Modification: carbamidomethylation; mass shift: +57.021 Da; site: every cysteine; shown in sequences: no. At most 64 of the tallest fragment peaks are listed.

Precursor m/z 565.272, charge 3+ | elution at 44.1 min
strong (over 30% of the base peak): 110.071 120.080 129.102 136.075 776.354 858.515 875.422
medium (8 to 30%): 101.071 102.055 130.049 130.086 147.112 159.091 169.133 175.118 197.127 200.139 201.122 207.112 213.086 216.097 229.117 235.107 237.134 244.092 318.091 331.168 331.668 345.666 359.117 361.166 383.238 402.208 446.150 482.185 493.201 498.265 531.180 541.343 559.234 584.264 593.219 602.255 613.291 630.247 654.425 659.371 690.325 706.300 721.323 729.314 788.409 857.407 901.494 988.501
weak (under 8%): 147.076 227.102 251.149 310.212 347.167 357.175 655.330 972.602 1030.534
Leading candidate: FSDDQLIVYDDHVK
Conf.: 99%
Chemical formula: C76H112N18O26 | Theoretical neutral mass: 1692.7995 Da | Intensity explained: 49% | Backbone bonds with an ion: 9 of 13 | Source protein: Uncharacterized protein LOC116301762 (LOC116301762, A0A6P8IJX0) | Observed mass: 1692.794 Da | Specificity: one end was not made by the enzyme | Order not shown by the fragments: F1-S2, D3-Q5, H12-V13
Peaks accounted for: 120.080 is imm. F; 110.071 is imm. H; 136.075 is imm. Y; 129.102 is y1-H2O; 875.422 is y7; 776.354 is y6; 147.112 is y1; 613.291 is y5; 207.112 is a2; 130.086 is y1-NH3; 383.238 is y3; 706.300 is b6; 593.219 is b5; 498.265 is y4; 531.180 is int(YDDH); 988.501 is y8; 359.117 is int(DDQ); 101.071 is imm. Q; 318.091 is int(SDD); 857.407 is y7-H2O; 446.150 is int(SDDQ); 235.107 is b2; 357.175 is int(DQL)

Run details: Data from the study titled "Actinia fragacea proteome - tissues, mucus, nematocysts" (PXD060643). The sample was sourced from Actinia fragacea. Experimental condition: extract: SDT buffer protein extract, trypsin digest. The digestion used trypsin. Fragmentation: HCD; instrument: Q Exactive HF.